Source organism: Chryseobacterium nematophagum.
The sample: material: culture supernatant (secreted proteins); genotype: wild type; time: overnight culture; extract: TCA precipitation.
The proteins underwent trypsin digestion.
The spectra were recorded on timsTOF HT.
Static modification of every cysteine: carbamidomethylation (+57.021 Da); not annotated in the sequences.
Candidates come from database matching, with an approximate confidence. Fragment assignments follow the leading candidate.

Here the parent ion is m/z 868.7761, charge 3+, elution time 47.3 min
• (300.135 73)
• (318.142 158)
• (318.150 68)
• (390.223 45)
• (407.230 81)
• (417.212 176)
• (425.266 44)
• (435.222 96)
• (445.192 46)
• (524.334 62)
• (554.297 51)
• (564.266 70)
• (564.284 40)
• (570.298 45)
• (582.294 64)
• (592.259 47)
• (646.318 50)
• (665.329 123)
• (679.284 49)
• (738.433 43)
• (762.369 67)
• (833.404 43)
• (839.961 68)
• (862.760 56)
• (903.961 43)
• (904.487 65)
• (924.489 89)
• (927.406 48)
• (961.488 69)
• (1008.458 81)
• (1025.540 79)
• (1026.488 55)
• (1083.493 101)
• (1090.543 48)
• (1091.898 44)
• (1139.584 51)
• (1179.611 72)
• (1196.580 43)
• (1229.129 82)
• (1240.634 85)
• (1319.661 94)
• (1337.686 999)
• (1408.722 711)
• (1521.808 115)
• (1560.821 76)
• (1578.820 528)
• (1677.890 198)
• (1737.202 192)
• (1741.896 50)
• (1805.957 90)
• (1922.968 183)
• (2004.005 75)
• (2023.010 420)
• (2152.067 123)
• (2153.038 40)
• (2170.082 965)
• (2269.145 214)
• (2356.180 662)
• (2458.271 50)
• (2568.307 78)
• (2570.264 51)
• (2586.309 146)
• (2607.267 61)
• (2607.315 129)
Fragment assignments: {"425.266": "y3 +LHR", "524.334": "y4 +V", "738.433": "y6 +DV", "924.489": "y8 +GQ[+0.9840]", "1025.540": "y9 +T", "1139.584": "y10 +N", "570.298": "y10^2", "1240.634": "y11 +T", "1337.686": "y12 +P", "1408.722": "y13 +A", "1521.808": "y14 +I", "1578.820": "y15 +G", "1677.890": "y16 +V", "903.961": "y17^2 +E", "961.488": "y18^2 +D", "2023.010": "y19 +T", "2170.082": "y20 +F", "2269.145": "y21 +V", "2356.180": "y22 +S", "1229.129": "y23^2 +T", "435.222": "b4", "582.294": "b5 +F", "927.406": "b8 +TDE", "1026.488": "b9 +V", "1083.493": "b10 +G", "1196.580": "b11 +I", "1319.661": "y12-H2O", "1560.821": "y15-H2O", "2152.067": "y20-H2O", "2153.038": "y20-NH3", "318.142": "b3-H2O", "417.212": "b4-H2O", "564.284": "b5-H2O", "665.329": "b6-H2O", "1008.458": "b9-H2O", "407.230": "a4", "554.297": "a5", "862.760": "precursor-H2O^3", "445.192": "internal TDEV"}
Top hit: FTSVFTDEVGIAPTNTGQ[+0.9840]DVVLHR
Certainty: 95%
Modifications: deamidation on Q18; Molecular formula: C115H178N30O39; Intensity explained: 79%; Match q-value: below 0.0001; Neutral mass: 2603.306 Da